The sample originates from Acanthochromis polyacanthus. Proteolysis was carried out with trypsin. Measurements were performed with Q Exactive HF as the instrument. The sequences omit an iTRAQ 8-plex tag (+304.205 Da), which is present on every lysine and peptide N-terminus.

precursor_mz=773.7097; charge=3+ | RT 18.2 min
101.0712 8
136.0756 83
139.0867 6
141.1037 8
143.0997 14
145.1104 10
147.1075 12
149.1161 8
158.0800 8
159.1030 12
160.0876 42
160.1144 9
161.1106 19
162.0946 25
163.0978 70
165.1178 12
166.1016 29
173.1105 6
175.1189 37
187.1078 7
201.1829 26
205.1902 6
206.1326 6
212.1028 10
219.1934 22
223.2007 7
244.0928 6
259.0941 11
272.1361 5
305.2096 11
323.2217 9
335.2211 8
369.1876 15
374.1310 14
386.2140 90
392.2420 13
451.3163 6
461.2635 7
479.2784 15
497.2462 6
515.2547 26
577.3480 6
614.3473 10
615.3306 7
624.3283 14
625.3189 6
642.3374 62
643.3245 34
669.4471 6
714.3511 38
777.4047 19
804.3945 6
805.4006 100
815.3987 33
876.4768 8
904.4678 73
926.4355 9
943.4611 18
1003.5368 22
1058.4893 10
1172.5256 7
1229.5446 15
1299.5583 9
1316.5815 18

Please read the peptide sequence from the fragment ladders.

Precursor at m/z 773.7097 and 3+, hence neutral mass 2318.107 Da.

y ladder from the C-terminus, baseline water + proton = 19.018:
y1 175.1189: +156.1011 = R
y3 386.2140: +211.0951 = perhaps N + P (order unknown)
y4 515.2547: +129.0407 = E
y6 714.3511: +199.0964 = perhaps A + Q (order unknown)
y7 815.3987: +101.0476 = T
y8 943.4611: +128.0624 = Q
y9 1058.4893: +115.0282 = D
y10 1172.5256: +114.0363 = N
y11 1229.5446: +57.0190 = G
y12 1316.5815: +87.0369 = S
Remainder from the last y ion to MH+: 1002.53 = residues left unassigned

Take a proton (1.007) as the start and read the b series from the N-terminus:
b1 392.2420: +391.2347 = S with the terminal +304.21
b2 479.2784: +87.0364 = S
b3 642.3374: +163.0590 = Y
b4 805.4006: +163.0632 = Y
b5 904.4678: +99.0672 = V
b6 1003.5368: +99.0690 = V

Reading, N- to C-terminus: SSYYVVSGNDQT<gap 199.0964>E<gap 211.0951>R (unresolved stretches are given as masses).

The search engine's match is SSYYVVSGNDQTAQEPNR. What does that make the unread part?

AQ accounts for the 199.0964 gap (calc. 199.096).
PN accounts for the 211.0951 gap (calc. 211.096).
Calculated mass 2318.108 Da; observed 2318.107 Da.

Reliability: 0.99
Fragment annotation:
101.07: imm Q
136.08: imm Y
175.12: y1
187.11: internal VS
212.10: internal PN
244.09: internal DQ
272.14: y2-NH3
305.21: cleaved tag
369.19: y3-NH3
374.13: internal SGND
386.21: y3
392.24: b1
461.26: b2-H2O
479.28: b2
497.25: y4-H2O
515.25: y4
614.35: a3
624.33: b3-H2O
642.34: b3
714.35: y6
777.40: a4
805.40: b4
815.40: y7
876.48: a5
904.47: b5
926.44: y8-NH3
943.46: y8
1003.54: b6
1058.49: y9
1172.53: y10
1229.54: y11
1299.56: y12-NH3
1316.58: y12